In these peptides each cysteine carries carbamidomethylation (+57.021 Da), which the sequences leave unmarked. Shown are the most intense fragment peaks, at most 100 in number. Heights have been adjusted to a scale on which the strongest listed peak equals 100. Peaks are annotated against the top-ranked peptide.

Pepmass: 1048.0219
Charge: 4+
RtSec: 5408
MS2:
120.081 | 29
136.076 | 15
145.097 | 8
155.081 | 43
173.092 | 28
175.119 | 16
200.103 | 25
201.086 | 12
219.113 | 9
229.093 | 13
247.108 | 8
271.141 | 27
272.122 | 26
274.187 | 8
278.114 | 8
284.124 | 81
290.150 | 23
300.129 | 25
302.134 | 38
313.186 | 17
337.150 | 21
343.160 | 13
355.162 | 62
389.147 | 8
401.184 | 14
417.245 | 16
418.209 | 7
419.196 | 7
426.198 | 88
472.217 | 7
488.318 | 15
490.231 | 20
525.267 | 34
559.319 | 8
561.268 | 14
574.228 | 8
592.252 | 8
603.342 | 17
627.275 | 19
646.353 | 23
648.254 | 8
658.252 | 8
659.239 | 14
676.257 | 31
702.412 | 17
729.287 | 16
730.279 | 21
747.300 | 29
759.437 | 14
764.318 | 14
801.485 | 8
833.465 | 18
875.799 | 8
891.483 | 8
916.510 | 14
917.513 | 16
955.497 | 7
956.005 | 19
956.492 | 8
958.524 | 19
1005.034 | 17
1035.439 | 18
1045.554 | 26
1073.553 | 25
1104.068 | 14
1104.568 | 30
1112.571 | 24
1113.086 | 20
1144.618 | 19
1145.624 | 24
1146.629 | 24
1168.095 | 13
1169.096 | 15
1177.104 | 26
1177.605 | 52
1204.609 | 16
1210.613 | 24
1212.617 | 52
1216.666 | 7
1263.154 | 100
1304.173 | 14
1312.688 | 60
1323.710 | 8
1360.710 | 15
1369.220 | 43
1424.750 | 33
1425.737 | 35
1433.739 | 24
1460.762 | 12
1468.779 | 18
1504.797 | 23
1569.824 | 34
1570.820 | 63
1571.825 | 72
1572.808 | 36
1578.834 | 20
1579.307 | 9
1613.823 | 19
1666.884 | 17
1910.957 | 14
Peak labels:
417.245: y4
559.319: y6
646.353: y7
759.437: y8
958.524: y10
1073.553: y11
1210.613: y12
1323.710: y13
1424.750: y14
833.465: y16 2+
955.497: y18 2+
1005.034: y19 2+
1112.571: y21 2+
1177.104: y22 2+
1212.617: y23 2+
1263.154: y24 2+
1312.688: y25 2+
1369.220: y26 2+
1468.779: y28 2+
173.092: b2
302.134: b3
764.318: b7
1035.439: b10
1104.068: y21-NH3 2+
1168.095: y22-H2O 2+
1304.173: y25-NH3 2+
1360.710: y26-NH3 2+
155.081: b2-H2O
284.124: b3-H2O
676.257: b6-NH3
747.300: b7-NH3
145.097: a2
200.103: internal AQ
201.086: internal AE
219.113: internal AF
229.093: internal NN
271.141: internal AAQ
272.122: internal AAE
278.114: internal YN
290.150: internal AFA
300.129: internal NNA
313.186: internal AQL
343.160: internal AAEA
418.209: internal FAAQ
419.196: internal AEAF
120.081: imm(F)
136.076: imm(Y)
1104.568: y21-NH3 2+ 13C
1113.086: y21 2+ 13C
1177.605: y22 2+ 13C
1425.737: y14 13C
First choice: ATEYNNAAEAFAAQLVTAEQSVEDLKTLHDQALSAAAQAK - confident
Molecular formula: C180H286N50O65; Theoretical neutral mass: 4188.0611 Da; Precursor mass error: -0.6 ppm; Intensity explained: 56%; Bonds covered: 23 of 39; Residues the ladder does not order: A1-T2, Y4-A7, A8-A10, F11-A12, A13-Q14, Q20-S21, E23-D24, L25-K26, Q31-A32, A37-K40

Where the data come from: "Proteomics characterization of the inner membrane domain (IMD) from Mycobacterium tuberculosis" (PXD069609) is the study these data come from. The biological material was derived from Mycobacterium tuberculosis TBR27. Conditions of this sample: material: inner membrane domain fraction; medium: Middlebrook 7H9 with OADC. Digestion was done with trypsin. Analysis was carried out on Q Exactive.